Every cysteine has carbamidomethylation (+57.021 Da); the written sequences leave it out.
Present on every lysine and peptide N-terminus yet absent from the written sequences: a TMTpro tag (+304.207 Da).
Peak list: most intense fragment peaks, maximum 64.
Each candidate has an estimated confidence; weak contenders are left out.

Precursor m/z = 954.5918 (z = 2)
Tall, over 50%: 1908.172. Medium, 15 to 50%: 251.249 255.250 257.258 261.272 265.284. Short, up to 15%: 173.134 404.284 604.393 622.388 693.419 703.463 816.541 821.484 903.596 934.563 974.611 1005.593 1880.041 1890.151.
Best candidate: VSLVLSALQAGNK (0.90)
Chemical formula: C73[13C]14H152N18[15N]4O24
Intensity explained: 49%
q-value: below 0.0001
Precursor neutral mass: 1907.169 Da
Order taken from the database: S2-L3, G11-K13
Fragment matches:
  622.388 y3
  693.419 y4
  821.484 y5
  934.563 y6
  1005.593 y7
  404.284 b1
  604.393 b3
  703.463 b4
  816.541 b5
  903.596 b6
  974.611 b7
  1908.172 parent

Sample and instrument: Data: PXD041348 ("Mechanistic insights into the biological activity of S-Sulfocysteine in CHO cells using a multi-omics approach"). The biological material was derived from Cricetulus griseus. Sample details: run type: fraction series; strain: CHO-K1 GS; material: cells; extract: tryptic peptides, high pH reversed-phase fraction; fraction: fraction 4. The protease here was trypsin. Acquired on timsTOF Pro.